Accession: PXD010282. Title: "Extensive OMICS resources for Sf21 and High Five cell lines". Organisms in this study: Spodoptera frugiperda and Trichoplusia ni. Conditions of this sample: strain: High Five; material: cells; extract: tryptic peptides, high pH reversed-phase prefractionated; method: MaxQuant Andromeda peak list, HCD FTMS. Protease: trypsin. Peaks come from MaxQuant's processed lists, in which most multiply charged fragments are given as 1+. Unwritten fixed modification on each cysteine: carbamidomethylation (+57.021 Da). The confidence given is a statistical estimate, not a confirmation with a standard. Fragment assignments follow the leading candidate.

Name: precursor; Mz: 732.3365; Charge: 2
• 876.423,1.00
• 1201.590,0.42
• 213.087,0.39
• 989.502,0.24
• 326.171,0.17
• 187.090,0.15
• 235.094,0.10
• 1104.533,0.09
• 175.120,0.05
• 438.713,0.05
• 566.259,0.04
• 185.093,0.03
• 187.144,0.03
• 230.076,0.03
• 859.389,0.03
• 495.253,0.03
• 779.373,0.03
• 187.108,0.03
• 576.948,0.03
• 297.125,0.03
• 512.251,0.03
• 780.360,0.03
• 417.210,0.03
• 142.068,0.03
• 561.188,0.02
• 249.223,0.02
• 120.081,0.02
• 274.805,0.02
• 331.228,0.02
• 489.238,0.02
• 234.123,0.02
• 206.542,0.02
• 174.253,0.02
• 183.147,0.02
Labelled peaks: 175.120: y1, 566.259: y4, 779.373: y6, 876.423: y7, 438.713: y7²⁺, 989.502: y8, 495.253: y8²⁺, 1104.533: y9, 1201.590: y10, 859.389: y7-NH3, 235.094: a2, 185.093: internal PD-CO, 213.087: internal PD, 326.171: internal PDL, 120.081: imm. F
Suggested sequence: MMPDLPNVDFER - 0.99
PTMs: none | Molecular formula: C63H98N16O20S2 | Monoisotopic mass: 1462.6585 Da | Precursor mass error: -0.0 ppm | Neutral mass: 1462.658 Da | Termini: one end was not made by the enzyme